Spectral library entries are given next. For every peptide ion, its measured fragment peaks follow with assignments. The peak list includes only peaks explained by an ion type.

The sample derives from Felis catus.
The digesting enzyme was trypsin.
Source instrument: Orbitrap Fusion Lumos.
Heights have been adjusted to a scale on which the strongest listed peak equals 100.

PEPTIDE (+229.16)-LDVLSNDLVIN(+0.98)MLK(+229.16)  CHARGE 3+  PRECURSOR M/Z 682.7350
104.052 ... 4 = immonium M
201.122 ... 5 = internal-LS
202.081 ... 4 = internal-SN
229.117 ... 6 = internal-DL
230.076 ... 4 = internal-ND
230.169 ... 22 = whole tag
317.108 ... 18 = internal-SND
343.253 ... 8 = b1
360.157 ... 5 = internal-IN(+0.98)M
376.274 ... 59 = y1
430.193 ... 4 = internal-LSND
458.280 ... 16 = b2
489.358 ... 44 = y2
557.348 ... 27 = b3
620.399 ... 33 = y3
670.431 ... 54 = b4
735.424 ... 41 = y4
739.451 ... 6 = b5-H2O
757.462 ... 17 = b5
848.508 ... 35 = y5
947.578 ... 8 = y6
986.531 ... 100 = b7
1099.614 ... 35 = b8
1198.682 ... 12 = b9
Assignment confidence: very strong, 99%

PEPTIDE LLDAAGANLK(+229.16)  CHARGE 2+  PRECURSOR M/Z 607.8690
187.071 ... 10 = internal-DA
199.180 ... 28 = a2
227.174 ... 18 = b2
230.169 ... 73 = whole tag
258.108 ... 16 = internal-DAA
300.155 ... 12 = internal-LDA
315.128 ... 5 = internal-DAAG
342.201 ... 30 = b3
371.191 ... 8 = internal-LDAA
376.275 ... 100 = y1
413.238 ... 8 = b4
489.358 ... 20 = y2
586.376 ... 6 = y3-NH3
603.401 ... 49 = y3
674.438 ... 25 = y4
714.427 ... 8 = y5-NH3
731.459 ... 84 = y5
802.496 ... 49 = y6
873.533 ... 18 = y7
988.559 ... 28 = y8
Assignment confidence: very strong, 99%